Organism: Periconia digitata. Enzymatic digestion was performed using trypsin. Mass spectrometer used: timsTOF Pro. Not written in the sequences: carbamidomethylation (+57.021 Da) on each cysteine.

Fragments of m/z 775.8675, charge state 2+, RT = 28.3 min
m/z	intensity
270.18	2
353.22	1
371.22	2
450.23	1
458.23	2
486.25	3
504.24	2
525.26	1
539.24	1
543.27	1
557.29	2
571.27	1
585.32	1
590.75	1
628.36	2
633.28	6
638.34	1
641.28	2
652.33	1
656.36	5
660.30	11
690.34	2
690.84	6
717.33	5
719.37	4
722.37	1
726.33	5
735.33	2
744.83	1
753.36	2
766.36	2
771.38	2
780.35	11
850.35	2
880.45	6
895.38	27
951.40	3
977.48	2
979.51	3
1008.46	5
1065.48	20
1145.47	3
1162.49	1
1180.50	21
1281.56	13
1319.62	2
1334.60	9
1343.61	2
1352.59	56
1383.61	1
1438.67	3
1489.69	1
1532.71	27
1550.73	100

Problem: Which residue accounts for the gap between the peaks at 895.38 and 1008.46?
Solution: The peaks are 113.08 apart, matching leucine or isoleucine (L/I) with residue mass 113.08.

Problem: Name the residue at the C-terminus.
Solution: Arginine (R)

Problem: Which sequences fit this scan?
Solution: VVATDGLDFEEAER (99%)

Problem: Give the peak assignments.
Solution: 1352.59 y12, 895.38 y7, 1180.50 y10, 1065.48 y9, 1281.56 y11, 780.35 y6, 633.28 y5, 726.33 y13++, 717.33 y13-H2O++, 656.36 b7, 1008.46 y8, 486.25 b5, 504.24 y4, 371.22 b4, 270.18 b3, 753.36 b8-H2O, 628.36 a7, 641.28 y11++, 771.38 b8, 638.34 b7-H2O, 543.27 b6, 353.22 b4-H2O, 590.75 y10++, 525.26 b6-H2O, 1162.49 y10-H2O

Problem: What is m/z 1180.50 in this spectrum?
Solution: The signal at m/z 1180.50 corresponds to y10, namely the last 10 residues (DGLDFEEAER), charge 1+.